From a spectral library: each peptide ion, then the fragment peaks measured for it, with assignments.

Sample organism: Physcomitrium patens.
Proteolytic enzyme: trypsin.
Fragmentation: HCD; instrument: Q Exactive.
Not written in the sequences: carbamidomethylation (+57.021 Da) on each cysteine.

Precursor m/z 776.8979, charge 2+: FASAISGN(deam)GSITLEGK
102.055 11 imm. E
115.087 28
120.081 81 imm. F
129.102 10 y1-H2O
136.075 8
143.082 39
147.113 8 y1
159.076 12 int(AS)
191.117 27 a2
204.134 21 y2
212.102 8
218.755 8
219.113 48 b2
227.102 14
245.077 8
272.159 9 int(SAI)
288.133 28 b3-H2O
306.145 26 b3
331.176 15
333.176 13 y3
359.171 53 b4-H2O
377.181 34 b4
446.256 10 y4
462.272 14
547.307 22 y5
583.288 13
583.782 12
804.444 21 y8
919.467 22 y9
976.504 29
977.488 16
1063.529 100 y11
1065.518 12
1163.535 9
1164.543 12
1165.546 16
1166.548 24
1176.610 27 y12
1281.569 8
1334.653 8
Confidence: 99%

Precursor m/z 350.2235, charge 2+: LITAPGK
104.053 30
120.081 25
121.078 40
129.102 26 y1-H2O
130.086 12 y1-NH3
131.084 14
131.096 19
136.076 14
137.073 14
145.112 100
147.113 24 y1
149.107 15
157.076 13
157.089 12
161.084 21
173.107 17
175.119 16
178.110 13
179.107 34
185.166 10
189.138 13
199.181 51 a2
204.134 26 y2
207.112 25
301.187 78 y3
313.676 37
333.177 9
341.679 16
398.208 14
399.206 14
467.226 15
473.269 19 y5
481.258 15
482.262 23
499.271 10
509.232 11
526.247 31
527.244 75
567.276 17
584.310 18
Confidence: 95%

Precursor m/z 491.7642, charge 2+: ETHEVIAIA
110.071 12 imm. H
120.081 72
121.078 24
129.102 12
136.075 20
149.107 13
157.134 15
173.128 17
175.121 24
183.149 11
185.128 17 y2-H2O
189.100 13
197.129 14
201.123 19
203.138 34 y2
211.143 33
213.138 16
215.138 35
217.132 11
229.155 53
233.164 26
239.117 41
259.162 14
261.158 35
279.138 19
319.173 35
368.154 13 b3
390.207 25
422.173 12
479.187 15 b4-H2O
497.203 43 b4
537.273 22
578.259 14 b5-H2O
596.268 49 b5
597.263 14
691.344 13 b6-H2O
709.352 42 b6
762.382 17 b7-H2O
780.388 100 b7
810.358 13
Confidence: 99%